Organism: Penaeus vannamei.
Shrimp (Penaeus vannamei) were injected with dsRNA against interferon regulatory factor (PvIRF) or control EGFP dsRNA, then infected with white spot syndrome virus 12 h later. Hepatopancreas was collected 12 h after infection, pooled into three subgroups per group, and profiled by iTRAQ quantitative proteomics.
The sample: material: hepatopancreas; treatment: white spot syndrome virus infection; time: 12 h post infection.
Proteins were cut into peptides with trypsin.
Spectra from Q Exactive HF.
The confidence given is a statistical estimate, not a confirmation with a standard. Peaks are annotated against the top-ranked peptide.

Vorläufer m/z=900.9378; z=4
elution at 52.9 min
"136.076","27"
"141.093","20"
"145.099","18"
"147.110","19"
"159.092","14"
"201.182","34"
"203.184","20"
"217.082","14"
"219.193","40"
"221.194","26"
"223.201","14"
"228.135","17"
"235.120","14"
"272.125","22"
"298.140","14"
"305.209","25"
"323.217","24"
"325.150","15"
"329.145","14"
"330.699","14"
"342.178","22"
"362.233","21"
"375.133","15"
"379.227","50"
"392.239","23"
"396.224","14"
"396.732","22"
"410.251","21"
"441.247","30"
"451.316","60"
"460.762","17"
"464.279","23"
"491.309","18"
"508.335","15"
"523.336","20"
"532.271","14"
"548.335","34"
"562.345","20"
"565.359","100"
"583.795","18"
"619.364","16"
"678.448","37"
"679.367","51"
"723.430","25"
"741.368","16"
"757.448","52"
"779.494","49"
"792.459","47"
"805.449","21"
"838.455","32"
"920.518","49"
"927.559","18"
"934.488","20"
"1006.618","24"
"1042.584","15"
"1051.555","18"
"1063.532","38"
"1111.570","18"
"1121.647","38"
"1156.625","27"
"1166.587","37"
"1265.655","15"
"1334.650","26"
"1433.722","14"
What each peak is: 451.316 is y1, 508.335 is y2, 565.359 is y3, 723.430 is y5, 838.455 is y6, 1111.570 is y8, 741.368 is y12²⁺, 228.135 is b2, 342.178 is b3, 441.247 is b4, 491.309 is y2-NH3, 548.335 is y3-NH3, 325.150 is b3-NH3, 619.364 is b6-H2O, 272.125 is int VGD, 329.145 is int VGDG, 136.076 is immonium Y
Candidate: QVNVPVMTNADC[Carbamidomethyl]DSVYGIVGDGVVC[Carbamidomethyl]IDGTGGK[iTRAQ8plex]
Estimated confidence: high, 90%
Modified residues: carbamidomethylation on C12, carbamidomethylation on C25 and an iTRAQ 8-plex tag on K32
Molecular formula: C144[13C]7H246N41[15N]O53S3
Bonds covered: 10 of 31
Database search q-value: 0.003
Protein's organism: Penaeus vannamei
Measured neutral mass: 3599.722 Da